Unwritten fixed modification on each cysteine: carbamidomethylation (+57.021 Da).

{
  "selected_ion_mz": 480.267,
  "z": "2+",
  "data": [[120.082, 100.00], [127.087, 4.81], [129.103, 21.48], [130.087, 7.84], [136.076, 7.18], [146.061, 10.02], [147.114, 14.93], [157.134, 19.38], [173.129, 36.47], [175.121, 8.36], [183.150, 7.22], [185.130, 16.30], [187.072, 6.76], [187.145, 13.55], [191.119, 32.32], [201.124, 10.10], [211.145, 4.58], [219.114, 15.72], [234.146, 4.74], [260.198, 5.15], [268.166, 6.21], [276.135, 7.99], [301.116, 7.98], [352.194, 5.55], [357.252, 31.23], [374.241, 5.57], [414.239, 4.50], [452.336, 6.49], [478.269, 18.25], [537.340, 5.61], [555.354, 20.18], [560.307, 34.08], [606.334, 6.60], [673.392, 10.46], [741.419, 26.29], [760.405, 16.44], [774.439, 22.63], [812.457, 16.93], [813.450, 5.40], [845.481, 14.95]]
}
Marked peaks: 147.114: y1, 260.198: y2, 357.252: y3, 555.354: y5, 741.419: y7, 812.457: y8, 219.114: b2, 276.135: b3, 129.103: y1-H2O, 130.087: y1-NH3, 537.340: y5-H2O, 191.119: a2, 183.150: internal PI-CO, 187.072: internal GE, 211.145: internal PI, 120.082: F immonium
Possible sequences:
#1 FAGEPTPIK: high, 99%
Mods: none
Molecular formula: C45H70N10O13
Monoisotopic mass: 958.5124 Da
Matched intensity: 52%
Bonds covered: 7 of 8
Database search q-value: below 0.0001
Measured neutral mass: 958.519 Da

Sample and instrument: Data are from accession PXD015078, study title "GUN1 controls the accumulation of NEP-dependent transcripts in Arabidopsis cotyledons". Sample from Arabidopsis thaliana. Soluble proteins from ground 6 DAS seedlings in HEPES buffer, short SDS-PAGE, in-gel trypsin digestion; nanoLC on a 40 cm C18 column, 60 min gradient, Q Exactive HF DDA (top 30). Sample conditions: strain: Col-0; genotype: wild type; material: seedlings (cotyledons); treatment: lincomycin; time: 6 days after sowing; extract: soluble protein fraction. Proteolysis: trypsin.